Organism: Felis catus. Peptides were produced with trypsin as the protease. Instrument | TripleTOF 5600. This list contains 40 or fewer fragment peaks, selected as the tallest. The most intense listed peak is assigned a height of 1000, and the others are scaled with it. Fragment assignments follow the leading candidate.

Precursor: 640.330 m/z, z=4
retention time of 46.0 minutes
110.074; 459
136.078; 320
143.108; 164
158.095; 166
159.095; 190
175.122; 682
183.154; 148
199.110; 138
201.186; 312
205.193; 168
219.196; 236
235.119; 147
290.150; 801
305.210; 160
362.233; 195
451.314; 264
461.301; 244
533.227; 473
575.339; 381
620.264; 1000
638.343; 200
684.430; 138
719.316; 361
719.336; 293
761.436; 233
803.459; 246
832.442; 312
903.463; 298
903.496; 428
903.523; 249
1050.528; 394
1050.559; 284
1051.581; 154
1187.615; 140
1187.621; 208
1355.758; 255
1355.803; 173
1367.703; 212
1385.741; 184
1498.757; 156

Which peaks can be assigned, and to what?
175.12 = y1 +R, 290.15 = y2 +D, 533.23 = y5 +GAD, 620.26 = y6 +S, 719.34 = y7 +V, 362.23 = b1 +(+304.21)-G, 461.30 = b2 +V, 575.34 = b3 +N, 761.44 = b4 +W, 903.50 = b6 +AA, 1050.56 = b7 +F, 1187.62 = b8 +H, 1385.74 = b10 +PT, 158.10 = y1-17, 1367.70 = b10-18, 1498.76 = b11-18, 235.12 = HP internal, 305.21 = whole tag

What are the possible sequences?
(+304.21)-GVNWAAFHPTMPLIVSGADDR
Conf.: almost certain, 99%

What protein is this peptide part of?
Coatomer subunit alpha (COPA, A0ABI7WVH3), residues 207 to 227.